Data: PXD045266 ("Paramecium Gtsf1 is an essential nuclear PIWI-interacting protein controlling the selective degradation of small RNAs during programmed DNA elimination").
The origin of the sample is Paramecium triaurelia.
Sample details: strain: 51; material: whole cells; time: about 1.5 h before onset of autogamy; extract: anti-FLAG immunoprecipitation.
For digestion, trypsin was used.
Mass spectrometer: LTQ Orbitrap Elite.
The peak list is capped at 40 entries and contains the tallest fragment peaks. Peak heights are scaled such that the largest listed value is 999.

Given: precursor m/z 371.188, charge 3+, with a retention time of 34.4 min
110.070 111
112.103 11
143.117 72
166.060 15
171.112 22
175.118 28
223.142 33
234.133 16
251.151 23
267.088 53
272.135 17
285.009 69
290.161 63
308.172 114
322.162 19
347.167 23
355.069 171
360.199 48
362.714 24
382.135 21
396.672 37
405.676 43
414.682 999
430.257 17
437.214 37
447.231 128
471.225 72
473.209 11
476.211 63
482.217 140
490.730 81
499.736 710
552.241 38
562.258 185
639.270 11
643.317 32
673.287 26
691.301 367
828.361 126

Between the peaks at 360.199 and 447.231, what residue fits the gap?
The distance between the peaks is 87.032, which fits the residue mass of serine (S), 87.032.

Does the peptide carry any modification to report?
No, none to report.

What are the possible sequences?
* LGIHEDSANR (99%)

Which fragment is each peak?
immonium H 110.070; a2 143.117; b2 171.112; y1 175.118; internal-IH 251.151; y2-17 272.135; internal-GIH 308.172; y3 360.199; internal-HED 382.135; y7-18^2 405.676; y7^2 414.682; internal-GIHE 437.214; y4 447.231; y8^2 471.225; y9-18^2 490.730; y9^2 499.736; y5 562.258; y6-18 673.287; y6 691.301; y7 828.361